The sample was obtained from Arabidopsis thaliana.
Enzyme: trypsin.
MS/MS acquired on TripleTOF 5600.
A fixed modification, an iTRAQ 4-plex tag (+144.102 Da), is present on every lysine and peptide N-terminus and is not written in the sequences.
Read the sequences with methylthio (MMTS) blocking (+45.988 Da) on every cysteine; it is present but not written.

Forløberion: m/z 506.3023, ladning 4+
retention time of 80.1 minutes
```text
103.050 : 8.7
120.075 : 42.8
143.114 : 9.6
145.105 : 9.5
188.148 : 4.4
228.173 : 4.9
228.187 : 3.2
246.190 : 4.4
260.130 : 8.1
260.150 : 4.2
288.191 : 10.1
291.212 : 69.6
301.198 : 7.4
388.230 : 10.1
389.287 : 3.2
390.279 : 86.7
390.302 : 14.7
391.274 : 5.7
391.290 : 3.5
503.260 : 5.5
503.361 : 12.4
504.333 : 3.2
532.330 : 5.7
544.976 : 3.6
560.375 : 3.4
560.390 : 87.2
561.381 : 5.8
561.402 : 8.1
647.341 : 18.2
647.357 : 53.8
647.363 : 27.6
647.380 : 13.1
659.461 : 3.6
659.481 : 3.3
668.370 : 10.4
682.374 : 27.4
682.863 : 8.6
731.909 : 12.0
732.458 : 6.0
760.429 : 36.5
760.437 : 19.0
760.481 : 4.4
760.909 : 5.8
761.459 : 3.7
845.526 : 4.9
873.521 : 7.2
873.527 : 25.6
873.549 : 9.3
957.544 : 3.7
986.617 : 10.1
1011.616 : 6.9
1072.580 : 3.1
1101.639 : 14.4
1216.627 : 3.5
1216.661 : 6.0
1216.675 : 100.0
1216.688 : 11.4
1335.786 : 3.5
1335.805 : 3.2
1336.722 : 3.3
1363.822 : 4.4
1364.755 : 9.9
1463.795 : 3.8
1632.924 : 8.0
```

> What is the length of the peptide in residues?
Its length is 14 residues.

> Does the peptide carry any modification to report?
Modifications to report: none.

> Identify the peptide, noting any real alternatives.
DKDILLDDFVGIVK [0.99]

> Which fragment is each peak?
291.212 -> y1; 390.279 -> y2; 503.361 -> y3; 560.390 -> y4; 659.461 -> y5; 532.330 -> b2; 647.363 -> b3; 760.437 -> b4; 873.527 -> b5; 986.617 -> b6; 1101.639 -> b7; 1216.661 -> b8; 682.374 -> b9^2; 731.909 -> b10^2; 760.429 -> b11^2; 1632.924 -> b12; 873.521 -> y13-NH3^2; 504.333 -> a2; 388.230 -> KD internal

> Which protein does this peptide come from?
Multiple C2 domain and transmembrane region protein 9 (MCTP9, Q8RXU9), residues 337 to 350; it is shared, with other genes numbering 3.

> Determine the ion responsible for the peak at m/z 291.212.
It is y1 at m/z 291.212: the last residue (K), charge 1+.

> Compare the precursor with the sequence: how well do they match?
The mass error is +1.3 ppm, as the calculated m/z is 506.3016.